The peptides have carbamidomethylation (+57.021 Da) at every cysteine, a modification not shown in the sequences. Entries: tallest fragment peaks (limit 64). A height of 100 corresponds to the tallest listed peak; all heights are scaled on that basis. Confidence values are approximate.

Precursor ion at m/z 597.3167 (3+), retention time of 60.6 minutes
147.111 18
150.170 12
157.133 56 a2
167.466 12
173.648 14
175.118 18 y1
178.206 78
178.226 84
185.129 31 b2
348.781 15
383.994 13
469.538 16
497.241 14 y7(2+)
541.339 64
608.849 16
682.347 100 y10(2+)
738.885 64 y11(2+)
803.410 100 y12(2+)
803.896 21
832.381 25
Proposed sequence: ALELGAK(+114.04)YRPDWTR, very likely
Monoisotopic mass: 1788.9271 Da
Bonds covered: 5 of 13
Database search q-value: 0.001
Precursor neutral mass: 1788.928 Da
Stretches of unproven order: A1-L2, G5-K7, Y8-T13

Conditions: Biological source: Homo sapiens. Sample details: strain: HEK293T; material: cells; genotype: mysterin RING finger mutant (H4014N) overexpression; extract: K-ε-GG ubiquitin remnant peptide enrichment. Digestion enzyme: trypsin. The instrument was Orbitrap Fusion Lumos, and the fragmentation method was HCD.